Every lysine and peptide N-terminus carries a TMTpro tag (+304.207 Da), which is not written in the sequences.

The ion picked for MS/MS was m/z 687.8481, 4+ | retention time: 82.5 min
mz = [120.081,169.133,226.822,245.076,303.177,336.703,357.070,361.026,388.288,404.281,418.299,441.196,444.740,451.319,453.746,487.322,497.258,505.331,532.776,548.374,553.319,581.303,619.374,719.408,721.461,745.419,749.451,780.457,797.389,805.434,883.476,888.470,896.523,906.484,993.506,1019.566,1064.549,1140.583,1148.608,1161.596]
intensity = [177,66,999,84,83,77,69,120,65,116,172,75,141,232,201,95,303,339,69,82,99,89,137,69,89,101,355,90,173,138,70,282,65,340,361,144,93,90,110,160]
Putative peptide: LSPFFDEM(ox)QATPAPVEDIHGAR
Confidence: very strong
Molecular formula: C116[13C]7H187N29[15N]2O38S; Precursor mass error: +3.0 ppm; Intensity explained: 44%; Bonds covered: 11 of 21; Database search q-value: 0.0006; Residues whose order the peaks leave open: P3-F4, D6-E7, M8-T11, P14-V15, E16-D17, I18-H19, G20-R22
Fragment assignments: y3 at 303.18, y5 at 553.32, y7 at 797.39, y9 at 993.51, y9²⁺ at 497.26, y10 at 1064.55, y10²⁺ at 532.78, y11 at 1161.60, y11²⁺ at 581.30, b1 at 418.30, b2 at 505.33, b4 at 749.45, b5 at 896.52, b7 at 1140.58, b2-H2O at 487.32, internal DE at 245.08, internal PVED at 441.20, Imm-F at 120.08

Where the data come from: The digesting enzyme was trypsin. What were the spectra measured on? Orbitrap Fusion Lumos.